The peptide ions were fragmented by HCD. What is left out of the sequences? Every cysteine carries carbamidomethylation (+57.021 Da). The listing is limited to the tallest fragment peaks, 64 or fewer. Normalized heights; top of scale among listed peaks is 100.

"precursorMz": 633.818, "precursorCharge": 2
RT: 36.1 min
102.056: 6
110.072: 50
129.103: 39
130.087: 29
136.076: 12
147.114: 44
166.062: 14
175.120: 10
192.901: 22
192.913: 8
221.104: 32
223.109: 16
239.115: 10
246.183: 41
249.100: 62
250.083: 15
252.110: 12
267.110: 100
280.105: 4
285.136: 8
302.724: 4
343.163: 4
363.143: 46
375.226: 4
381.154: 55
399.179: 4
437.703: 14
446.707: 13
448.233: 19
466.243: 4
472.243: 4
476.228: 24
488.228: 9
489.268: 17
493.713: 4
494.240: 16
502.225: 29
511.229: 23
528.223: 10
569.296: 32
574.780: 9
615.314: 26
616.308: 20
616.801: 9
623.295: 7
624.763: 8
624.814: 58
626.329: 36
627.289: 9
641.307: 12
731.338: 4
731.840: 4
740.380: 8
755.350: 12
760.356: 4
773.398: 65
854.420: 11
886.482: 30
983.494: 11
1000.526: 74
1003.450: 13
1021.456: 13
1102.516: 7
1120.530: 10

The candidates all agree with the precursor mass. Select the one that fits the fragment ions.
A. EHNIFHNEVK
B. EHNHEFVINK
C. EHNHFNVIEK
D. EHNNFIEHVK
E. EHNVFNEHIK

Pick A, EHNIFHNEVK. Count the b and y ions that match: 17 for A, 7 for B, 7 for C, 11 for D and 8 for E.

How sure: 99%
Peak annotations: 102.056 = a1+ | 110.072 = immonium H | 129.103 = y1-H2O+ | 130.087 = y1-NH3+ | 147.114 = y1+ | 239.115 = a2+ | 246.183 = y2+ | 249.100 = b2-H2O+ | 252.110 = int(HN) | 267.110 = b2+ | 285.136 = int(FH) | 343.163 = int(NEV) | 363.143 = b3-H2O+ | 375.226 = y3+ | 381.154 = b3+ | 399.179 = int(FHN) | 437.703 = b7-H2O++ | 446.707 = b7++ | 466.243 = a4+ | 472.243 = y4-NH3+ | 476.228 = b4-H2O+ | 489.268 = y4+ | 494.240 = b4+ | 502.225 = b8-H2O++ | 511.229 = b8++ | 528.223 = int(FHNE) | 569.296 = y9++ | 623.295 = b5-H2O+ | 624.814 = precursor-H2O++ | 626.329 = y5+ | 641.307 = b5+ | 760.356 = b6-H2O+ | 773.398 = y6+ | 886.482 = y7+ | 983.494 = y8-NH3+ | 1000.526 = y8+ | 1003.450 = b8-H2O+ | 1021.456 = b8+ | 1102.516 = b9-H2O+ | 1120.530 = b9+